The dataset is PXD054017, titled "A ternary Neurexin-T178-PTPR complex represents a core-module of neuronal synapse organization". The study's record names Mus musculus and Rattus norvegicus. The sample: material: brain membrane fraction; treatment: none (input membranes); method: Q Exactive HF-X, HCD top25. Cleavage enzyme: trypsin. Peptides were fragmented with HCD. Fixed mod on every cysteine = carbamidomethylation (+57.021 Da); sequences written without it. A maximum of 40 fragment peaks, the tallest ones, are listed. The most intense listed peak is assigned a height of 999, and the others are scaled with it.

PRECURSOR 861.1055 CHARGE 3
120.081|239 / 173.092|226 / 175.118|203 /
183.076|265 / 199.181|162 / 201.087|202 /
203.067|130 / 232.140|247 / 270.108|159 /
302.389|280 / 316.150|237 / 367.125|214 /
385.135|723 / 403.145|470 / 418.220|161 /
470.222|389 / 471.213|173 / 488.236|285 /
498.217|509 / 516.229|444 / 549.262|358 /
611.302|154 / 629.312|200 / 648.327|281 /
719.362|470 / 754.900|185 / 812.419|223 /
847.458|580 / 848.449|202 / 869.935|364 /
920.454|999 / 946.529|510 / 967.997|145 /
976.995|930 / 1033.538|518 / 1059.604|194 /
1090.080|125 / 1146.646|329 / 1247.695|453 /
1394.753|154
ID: EASDIILTDDNFTSIVKAVMWGR, near certain
Molecular formula: C114H181N29O37S | Calculated mass: 2580.2894 Da | Matched intensity: 91% | Bonds covered: 20 of 22 | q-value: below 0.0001 | Precursor neutral mass: 2580.295 Da | Stretches of unproven order: E1-A2, S3-D4
Peak identities: [(120.081, "Imm-F"), (173.092, "a2"), (175.118, "y1"), (183.076, "b2-H2O"), (201.087, "b2"), (203.067, "int. SD"), (232.140, "y2"), (270.108, "b3-H2O"), (316.150, "y5-NH3 2+"), (385.135, "b4-H2O"), (403.145, "b4"), (418.220, "y3"), (488.236, "a5"), (498.217, "b5-H2O"), (516.229, "b5"), (549.262, "y4"), (611.302, "b6-H2O"), (629.312, "b6"), (648.327, "y5"), (719.362, "y6"), (754.900, "y13 2+"), (812.419, "y14 2+"), (847.458, "y7"), (848.449, "y7 isotope"), (869.935, "y15 2+"), (920.454, "y16 2+"), (946.529, "y8"), (967.997, "y17-H2O 2+"), (976.995, "y17 2+"), (1033.538, "y18 2+"), (1059.604, "y9"), (1090.080, "y19 2+"), (1146.646, "y10"), (1247.695, "y11"), (1394.753, "y12")]